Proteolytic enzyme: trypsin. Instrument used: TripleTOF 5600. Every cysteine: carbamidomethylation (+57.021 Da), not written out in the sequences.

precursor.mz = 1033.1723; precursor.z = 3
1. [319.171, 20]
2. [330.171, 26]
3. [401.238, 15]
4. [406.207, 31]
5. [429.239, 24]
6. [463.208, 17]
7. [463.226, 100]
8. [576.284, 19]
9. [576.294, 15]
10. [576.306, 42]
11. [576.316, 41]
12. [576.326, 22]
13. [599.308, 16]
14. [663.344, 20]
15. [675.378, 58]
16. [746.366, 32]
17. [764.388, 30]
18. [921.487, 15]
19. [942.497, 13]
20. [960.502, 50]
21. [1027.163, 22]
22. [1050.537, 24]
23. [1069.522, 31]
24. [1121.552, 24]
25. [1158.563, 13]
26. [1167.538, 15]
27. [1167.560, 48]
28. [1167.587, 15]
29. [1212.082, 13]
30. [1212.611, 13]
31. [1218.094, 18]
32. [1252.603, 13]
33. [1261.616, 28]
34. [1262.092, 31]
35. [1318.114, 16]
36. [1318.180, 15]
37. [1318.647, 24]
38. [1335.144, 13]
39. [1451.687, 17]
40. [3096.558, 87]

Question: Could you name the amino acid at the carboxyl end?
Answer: The residue is arginine (R).

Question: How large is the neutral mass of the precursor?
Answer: 3096.495 Da, i.e. (m/z − 1.00728) × 3.

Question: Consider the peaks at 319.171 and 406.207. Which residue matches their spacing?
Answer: The spacing comes out at 87.036. That corresponds to serine (S), residue mass 87.032.

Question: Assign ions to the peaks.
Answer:
319.171: y3
406.207: y4
463.226: y5
576.316: y6
675.378: y7
921.487: y9
1050.537: y10
1121.552: y11
1451.687: y14
1069.522: y20²⁺
1167.560: y22²⁺
1218.094: y23²⁺
1261.616: y24²⁺
1335.144: y25²⁺
330.171: b3
429.239: b4
576.306: b5
663.344: b6
764.388: b7
960.502: b9
1158.563: y22-H2O²⁺
1252.603: y24-H2O²⁺
746.366: b7-H2O
942.497: b9-H2O
401.238: a4
1027.163: precursor-H2O³⁺

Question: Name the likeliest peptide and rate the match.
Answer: SELVFSTPVPTM(+15.99)VEISNEAEM(+15.99)VVLGSSGR (confidence 99%)

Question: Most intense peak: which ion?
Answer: The annotation at m/z 463.226 is y5, which stands for the last 5 residues (GSSGR), charge 1+.

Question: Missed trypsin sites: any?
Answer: None.